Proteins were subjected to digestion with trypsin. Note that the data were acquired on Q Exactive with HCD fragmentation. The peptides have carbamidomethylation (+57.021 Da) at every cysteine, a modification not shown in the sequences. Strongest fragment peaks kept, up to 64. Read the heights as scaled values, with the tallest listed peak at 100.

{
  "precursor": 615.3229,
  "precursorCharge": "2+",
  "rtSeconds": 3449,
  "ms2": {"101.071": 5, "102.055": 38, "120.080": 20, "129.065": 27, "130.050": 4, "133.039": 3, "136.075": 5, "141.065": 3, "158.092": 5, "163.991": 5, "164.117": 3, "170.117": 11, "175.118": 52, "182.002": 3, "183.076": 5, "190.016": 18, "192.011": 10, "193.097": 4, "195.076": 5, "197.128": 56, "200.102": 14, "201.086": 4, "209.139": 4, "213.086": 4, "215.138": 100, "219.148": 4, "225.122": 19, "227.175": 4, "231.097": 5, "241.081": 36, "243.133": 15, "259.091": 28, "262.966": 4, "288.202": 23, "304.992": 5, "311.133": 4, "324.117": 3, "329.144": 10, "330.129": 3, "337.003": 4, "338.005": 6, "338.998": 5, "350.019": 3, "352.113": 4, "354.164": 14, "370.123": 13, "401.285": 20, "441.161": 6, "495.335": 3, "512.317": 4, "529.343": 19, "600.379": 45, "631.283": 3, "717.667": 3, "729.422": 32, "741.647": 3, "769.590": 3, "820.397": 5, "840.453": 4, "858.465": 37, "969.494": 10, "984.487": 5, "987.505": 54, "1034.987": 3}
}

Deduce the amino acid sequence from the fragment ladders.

Given a precursor m/z of 615.3229 and a charge of 2+, the neutral mass equals 1228.631 Da.

With water plus a proton (19.018) as the starting point, the y ladder from the C-terminus reads:
y1 175.118: +156.100 = R
y2 288.202: +113.084 = L/I
y3 401.285: +113.083 = L/I
y4 529.343: +128.058 = Q
y5 600.379: +71.036 = A
y6 729.422: +129.043 = E
y7 858.465: +129.043 = E
y8 987.505: +129.040 = E
From the last y ion up to MH+: 242.13 = a gap, perhaps E + L/I, or K + N

From these steps alone: (242.13 Da)EEEAQLLR. Read L as L or I.

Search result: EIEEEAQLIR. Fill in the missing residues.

242.13 Da is EI, whose residues add up to 242.127.
Total: 1228.630 Da calculated, 1228.631 Da from the precursor.

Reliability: 0.99
Assignments: 101.071 = Imm-Q; 102.055 = a1; 158.092 = y1-17; 175.118 = y1; 183.076 = internal EA-18; 200.102 = internal AQ; 201.086 = internal EA; 215.138 = a2; 225.122 = b2-18; 227.175 = internal LI; 231.097 = internal EE-28; 241.081 = internal EE-18; 243.133 = b2; 259.091 = internal EE; 288.202 = y2; 311.133 = internal EAQ-18; 329.144 = internal EAQ; 330.129 = internal EEA; 354.164 = b3-18; 401.285 = y3; 512.317 = y4-17; 529.343 = y4; 600.379 = y5; 729.422 = y6; 840.453 = y7-18; 858.465 = y7; 969.494 = y8-18; 987.505 = y8